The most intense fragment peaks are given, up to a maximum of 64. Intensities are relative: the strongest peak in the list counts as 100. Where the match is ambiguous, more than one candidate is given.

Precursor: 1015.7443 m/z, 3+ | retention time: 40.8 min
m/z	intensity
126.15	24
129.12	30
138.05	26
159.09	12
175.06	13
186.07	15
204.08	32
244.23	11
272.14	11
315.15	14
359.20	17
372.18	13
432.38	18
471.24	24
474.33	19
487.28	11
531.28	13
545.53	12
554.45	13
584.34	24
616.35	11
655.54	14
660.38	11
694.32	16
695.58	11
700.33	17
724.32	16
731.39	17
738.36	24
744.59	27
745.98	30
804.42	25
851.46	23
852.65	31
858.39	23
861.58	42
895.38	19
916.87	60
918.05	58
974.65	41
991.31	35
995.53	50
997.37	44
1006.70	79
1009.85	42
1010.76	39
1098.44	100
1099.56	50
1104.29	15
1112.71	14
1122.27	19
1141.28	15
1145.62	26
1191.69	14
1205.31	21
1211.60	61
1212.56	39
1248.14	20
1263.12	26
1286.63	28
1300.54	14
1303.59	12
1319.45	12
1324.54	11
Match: KDKEDDGGEDDDANCNLICGDEYGPETK
Conf.: confident
Other possibilities: n/a
Mods: none
Chemical formula: C121H185N33O55S2
Calculated mass: 3044.2135 Da
Intensity explained: 42%
Protein: ATP-dependent RNA helicase A (Dhx9, O70133)
Location: 596-623
Order not shown by the fragments: K1-D2, E4-D5, G7-D10, A13-C15, G20-E22, P25-K28
Peaks accounted for: 129.12 = y(1)-H2O; 244.23 = b(2); 359.20 = y(3)-H2O; 372.18 = b(3); 474.33 = y(4); 531.28 = y(5); 545.53 = b(10)++; 616.35 = b(5); 660.38 = b(12)++; 694.32 = y(6); 731.39 = b(6); 804.42 = b(15)++; 858.39 = b(24)+++; 861.58 = b(16)++; 974.65 = b(18)++ or b(9); 995.53 = y(9); 1009.85 = precursor-H2O+++; 1098.44 = y(10); 1099.56 = y(10) isotope; 1211.60 = y(11); 1212.56 = y(11) isotope; 1286.63 = b(24)++; 1319.45 = b(12); 1324.54 = y(12)

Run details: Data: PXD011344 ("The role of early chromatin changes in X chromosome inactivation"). Taxon: Mus musculus. Experimental condition: strain: TX1072 female embryonic stem cell line or derived clone; material: embryonic stem cell nuclear extract; extract: anti-FLAG immunoprecipitation, on-bead digest. For digestion, trypsin was used. The mass spectrometer used was Orbitrap Fusion, with HCD as the fragmentation method. Fragments were measured at unit resolution, so match them within 0.5 m/z.